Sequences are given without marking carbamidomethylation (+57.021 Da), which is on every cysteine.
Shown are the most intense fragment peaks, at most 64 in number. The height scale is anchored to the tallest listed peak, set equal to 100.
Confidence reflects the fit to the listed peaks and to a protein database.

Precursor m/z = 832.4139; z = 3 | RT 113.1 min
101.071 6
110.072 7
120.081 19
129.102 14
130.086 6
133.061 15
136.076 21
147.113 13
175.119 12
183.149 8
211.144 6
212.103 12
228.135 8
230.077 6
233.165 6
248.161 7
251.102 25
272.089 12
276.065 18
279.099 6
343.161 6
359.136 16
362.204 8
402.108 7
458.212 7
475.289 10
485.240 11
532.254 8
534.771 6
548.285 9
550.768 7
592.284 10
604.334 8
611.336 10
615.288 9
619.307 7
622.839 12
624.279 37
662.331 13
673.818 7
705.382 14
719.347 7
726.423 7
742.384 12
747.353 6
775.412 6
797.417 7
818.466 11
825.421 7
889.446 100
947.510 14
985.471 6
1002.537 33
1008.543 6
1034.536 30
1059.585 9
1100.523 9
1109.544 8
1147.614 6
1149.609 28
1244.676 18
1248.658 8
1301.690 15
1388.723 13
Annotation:
* 101.07 = imm Q
* 120.08 = imm F
* 129.10 = y1-H2O
* 130.09 = y1-NH3
* 136.08 = imm Y
* 147.11 = y1
* 183.15 = internal-PI-CO
* 211.14 = internal-PI
* 212.10 = internal-PN
* 228.14 = internal-IN
* 251.10 = a2
* 279.10 = b2
* 359.14 = internal-M[+15.9949]PN
* 532.25 = b4
* 548.29 = y4
* 550.77 = b9²⁺
* 611.34 = internal-PRPIM[+15.9949]
* 615.29 = b10-H2O²⁺
* 624.28 = b10²⁺
* 662.33 = y5
* 673.82 = b11²⁺
* 742.38 = b6
* 747.35 = b12²⁺
* 775.41 = y6
* 825.42 = b7-CH4SO
* 889.45 = y8
* 1002.54 = y9
* 1100.52 = b9
* 1149.61 = y10
* 1248.66 = y11
Top candidate: DYPRPIM[+15.9949]PNM[+15.9949]VFIGGINCLQK (99%)
Formula: C110H175N29O31S3
Mass error: +1.1 ppm
Share of listed intensity explained: 57%
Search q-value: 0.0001
Precursor neutral mass: 2494.220 Da

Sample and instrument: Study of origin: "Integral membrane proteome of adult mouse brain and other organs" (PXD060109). Species: Mus musculus. The sample: genotype: wild type; material: intestine; extract: integral membrane fraction (carbonate-extracted); time: adult. The proteins were cleaved with trypsin.